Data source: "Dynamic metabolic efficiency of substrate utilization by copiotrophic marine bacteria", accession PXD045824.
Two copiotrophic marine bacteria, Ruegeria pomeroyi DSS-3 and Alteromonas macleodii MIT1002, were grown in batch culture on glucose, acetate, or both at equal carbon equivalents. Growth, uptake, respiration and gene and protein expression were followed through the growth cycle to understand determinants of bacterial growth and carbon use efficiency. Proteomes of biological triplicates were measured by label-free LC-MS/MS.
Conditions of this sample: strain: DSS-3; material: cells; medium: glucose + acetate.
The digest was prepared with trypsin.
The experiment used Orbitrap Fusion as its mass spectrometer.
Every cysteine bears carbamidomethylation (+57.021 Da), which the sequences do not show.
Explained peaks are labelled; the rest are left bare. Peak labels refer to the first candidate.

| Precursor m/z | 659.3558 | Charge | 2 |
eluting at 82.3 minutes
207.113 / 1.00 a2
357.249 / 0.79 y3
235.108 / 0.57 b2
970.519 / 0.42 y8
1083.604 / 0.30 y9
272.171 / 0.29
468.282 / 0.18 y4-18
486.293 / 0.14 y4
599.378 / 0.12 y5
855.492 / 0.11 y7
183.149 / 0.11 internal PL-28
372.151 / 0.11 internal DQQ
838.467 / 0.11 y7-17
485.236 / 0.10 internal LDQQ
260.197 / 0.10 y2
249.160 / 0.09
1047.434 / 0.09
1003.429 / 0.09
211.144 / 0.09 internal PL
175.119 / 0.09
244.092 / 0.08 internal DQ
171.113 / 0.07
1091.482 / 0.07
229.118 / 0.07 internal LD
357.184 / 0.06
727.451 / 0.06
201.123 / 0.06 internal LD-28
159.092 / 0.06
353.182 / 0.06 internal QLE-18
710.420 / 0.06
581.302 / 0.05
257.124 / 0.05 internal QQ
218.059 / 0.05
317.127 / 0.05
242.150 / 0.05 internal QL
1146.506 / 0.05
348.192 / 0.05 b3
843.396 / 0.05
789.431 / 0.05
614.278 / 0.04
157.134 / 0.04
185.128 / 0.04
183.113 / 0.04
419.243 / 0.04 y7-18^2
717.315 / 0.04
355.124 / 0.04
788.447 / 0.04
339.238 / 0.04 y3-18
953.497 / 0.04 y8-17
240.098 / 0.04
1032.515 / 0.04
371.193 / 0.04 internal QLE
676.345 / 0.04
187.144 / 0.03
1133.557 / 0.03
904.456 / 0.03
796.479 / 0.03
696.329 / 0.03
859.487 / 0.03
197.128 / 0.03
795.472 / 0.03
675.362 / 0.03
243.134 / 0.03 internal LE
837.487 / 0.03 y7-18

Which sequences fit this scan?
1. AYLDQQLEPLK: almost certain, 99%

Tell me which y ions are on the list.
y2, y3, y4, y5, y7, y8 and y9.